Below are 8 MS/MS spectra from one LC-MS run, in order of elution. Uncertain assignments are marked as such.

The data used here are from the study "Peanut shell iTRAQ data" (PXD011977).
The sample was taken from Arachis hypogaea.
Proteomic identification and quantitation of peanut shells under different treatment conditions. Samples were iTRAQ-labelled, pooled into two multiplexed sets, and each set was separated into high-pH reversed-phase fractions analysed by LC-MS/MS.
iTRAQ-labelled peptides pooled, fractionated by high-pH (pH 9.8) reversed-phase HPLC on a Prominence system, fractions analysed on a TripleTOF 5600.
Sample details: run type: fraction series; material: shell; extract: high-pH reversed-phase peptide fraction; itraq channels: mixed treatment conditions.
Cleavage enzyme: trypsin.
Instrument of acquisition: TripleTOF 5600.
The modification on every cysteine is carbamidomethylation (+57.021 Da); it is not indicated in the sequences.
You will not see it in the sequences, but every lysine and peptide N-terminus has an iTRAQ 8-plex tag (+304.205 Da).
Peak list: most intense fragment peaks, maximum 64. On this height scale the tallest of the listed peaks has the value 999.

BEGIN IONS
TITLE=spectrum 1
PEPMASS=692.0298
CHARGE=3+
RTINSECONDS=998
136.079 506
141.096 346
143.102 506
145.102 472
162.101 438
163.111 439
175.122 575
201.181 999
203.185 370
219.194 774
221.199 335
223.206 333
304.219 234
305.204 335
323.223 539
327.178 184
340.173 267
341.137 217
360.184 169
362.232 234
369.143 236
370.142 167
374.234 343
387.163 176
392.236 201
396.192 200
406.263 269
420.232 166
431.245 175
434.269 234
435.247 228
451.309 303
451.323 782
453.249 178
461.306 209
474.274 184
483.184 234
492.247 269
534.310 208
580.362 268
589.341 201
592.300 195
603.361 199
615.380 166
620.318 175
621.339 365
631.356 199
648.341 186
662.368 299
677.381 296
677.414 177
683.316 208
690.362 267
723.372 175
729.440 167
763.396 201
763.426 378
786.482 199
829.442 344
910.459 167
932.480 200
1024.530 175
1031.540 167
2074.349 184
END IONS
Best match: no confident match

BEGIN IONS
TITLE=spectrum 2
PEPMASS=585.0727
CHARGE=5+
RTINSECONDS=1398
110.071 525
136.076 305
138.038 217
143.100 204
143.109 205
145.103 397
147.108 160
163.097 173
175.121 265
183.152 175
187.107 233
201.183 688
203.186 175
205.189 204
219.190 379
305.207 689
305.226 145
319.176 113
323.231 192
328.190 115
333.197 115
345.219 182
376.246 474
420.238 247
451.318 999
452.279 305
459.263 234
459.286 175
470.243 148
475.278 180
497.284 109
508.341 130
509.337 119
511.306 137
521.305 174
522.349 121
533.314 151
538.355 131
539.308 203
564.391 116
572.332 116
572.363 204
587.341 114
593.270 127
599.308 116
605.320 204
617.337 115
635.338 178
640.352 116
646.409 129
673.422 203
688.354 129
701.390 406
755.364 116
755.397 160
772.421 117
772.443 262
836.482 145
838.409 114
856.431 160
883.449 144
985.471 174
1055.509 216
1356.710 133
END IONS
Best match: TSGSNSEVGSGEIQASSSYEVPAFAR (confidence 45%); or other (confidence 55%)
Peak labels:
136.076 → imm. Y
175.121 → y1+
475.278 → b2-H2O+
838.409 → b6+
856.431 → y16++

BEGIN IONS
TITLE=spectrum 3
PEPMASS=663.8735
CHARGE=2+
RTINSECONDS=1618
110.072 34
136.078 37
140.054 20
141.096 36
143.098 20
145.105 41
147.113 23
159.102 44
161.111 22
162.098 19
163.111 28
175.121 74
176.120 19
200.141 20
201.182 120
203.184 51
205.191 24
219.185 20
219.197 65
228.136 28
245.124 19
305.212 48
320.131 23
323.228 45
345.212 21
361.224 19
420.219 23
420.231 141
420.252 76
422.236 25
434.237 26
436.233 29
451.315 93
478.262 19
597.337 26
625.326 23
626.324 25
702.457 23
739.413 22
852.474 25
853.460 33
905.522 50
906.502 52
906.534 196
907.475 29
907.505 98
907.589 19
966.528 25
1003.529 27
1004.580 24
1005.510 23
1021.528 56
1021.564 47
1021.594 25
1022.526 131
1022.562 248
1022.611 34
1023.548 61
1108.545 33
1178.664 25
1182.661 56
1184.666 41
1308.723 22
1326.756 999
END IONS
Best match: not identified

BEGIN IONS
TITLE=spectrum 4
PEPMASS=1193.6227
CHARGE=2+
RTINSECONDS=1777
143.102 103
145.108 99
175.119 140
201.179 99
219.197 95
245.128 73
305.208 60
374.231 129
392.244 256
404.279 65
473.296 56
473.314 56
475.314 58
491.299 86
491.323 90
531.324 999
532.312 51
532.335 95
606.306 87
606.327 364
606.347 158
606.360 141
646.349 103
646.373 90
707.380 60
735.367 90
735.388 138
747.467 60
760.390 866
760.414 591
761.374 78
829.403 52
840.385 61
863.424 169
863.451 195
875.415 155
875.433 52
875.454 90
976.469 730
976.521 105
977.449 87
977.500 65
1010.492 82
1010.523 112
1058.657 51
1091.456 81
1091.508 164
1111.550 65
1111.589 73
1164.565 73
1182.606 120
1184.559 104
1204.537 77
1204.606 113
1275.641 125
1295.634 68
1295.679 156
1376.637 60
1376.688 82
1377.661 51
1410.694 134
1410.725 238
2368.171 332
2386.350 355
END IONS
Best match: unknown

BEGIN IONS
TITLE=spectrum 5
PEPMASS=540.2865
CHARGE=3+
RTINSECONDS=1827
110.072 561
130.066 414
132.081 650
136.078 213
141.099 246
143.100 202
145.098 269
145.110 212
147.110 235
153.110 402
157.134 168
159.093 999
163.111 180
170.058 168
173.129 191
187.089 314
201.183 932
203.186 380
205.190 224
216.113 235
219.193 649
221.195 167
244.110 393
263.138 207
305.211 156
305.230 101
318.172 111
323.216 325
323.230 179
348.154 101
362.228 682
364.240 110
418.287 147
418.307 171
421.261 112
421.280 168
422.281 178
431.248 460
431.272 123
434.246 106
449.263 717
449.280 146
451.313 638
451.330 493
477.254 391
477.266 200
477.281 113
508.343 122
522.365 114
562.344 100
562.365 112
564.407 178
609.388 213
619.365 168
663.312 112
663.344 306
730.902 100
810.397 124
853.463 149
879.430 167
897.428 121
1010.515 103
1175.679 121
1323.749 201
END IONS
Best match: no peptide assigned

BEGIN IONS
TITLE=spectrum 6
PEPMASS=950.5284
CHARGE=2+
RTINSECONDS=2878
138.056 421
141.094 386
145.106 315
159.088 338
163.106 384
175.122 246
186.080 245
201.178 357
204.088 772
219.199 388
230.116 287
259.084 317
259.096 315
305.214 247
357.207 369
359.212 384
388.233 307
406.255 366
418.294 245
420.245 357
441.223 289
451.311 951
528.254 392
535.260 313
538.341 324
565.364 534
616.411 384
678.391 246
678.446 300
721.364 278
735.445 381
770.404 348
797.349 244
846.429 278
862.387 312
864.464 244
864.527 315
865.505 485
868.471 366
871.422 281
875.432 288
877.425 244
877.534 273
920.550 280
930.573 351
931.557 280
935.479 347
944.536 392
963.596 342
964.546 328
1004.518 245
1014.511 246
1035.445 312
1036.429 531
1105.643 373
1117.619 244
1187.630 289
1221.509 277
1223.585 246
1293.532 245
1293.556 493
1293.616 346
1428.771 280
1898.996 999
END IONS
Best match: not identified

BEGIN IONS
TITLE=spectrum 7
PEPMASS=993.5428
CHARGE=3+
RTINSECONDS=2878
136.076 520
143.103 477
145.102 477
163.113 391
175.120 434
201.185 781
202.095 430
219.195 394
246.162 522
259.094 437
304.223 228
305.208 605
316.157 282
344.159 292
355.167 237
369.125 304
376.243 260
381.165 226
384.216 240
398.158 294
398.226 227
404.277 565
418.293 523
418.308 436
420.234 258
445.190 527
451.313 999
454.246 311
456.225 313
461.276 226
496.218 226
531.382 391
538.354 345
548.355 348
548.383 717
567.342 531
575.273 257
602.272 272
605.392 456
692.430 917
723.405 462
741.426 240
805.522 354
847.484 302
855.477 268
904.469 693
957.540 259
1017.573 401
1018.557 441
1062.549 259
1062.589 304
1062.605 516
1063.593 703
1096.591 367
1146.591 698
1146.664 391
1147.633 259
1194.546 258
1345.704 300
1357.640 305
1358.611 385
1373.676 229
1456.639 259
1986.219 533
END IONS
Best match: VYSSYLELNLSDVEPCISGPK (confidence 98%)
Peak labels:
136.076 → imm. Y
404.277 → b1+
451.313 → y1+
567.342 → b2+
605.392 → y3+
692.430 → y4+
723.405 → b4-H2O+
805.522 → y5+
904.469 → b5+
1017.573 → b6+
1062.589 → y7+
1146.591 → b7+

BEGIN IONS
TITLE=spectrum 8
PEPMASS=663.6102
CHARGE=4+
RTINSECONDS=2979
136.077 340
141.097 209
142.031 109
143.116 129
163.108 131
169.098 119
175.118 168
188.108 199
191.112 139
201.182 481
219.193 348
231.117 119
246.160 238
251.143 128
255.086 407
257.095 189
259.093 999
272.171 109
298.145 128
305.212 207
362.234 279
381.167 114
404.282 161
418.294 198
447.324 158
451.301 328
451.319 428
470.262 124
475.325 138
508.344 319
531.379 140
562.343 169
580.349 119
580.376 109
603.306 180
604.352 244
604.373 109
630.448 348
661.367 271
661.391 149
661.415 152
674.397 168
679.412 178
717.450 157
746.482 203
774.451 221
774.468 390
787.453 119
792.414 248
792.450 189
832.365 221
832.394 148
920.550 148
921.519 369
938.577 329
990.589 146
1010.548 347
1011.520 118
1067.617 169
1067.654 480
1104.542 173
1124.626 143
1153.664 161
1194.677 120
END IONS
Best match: no confident match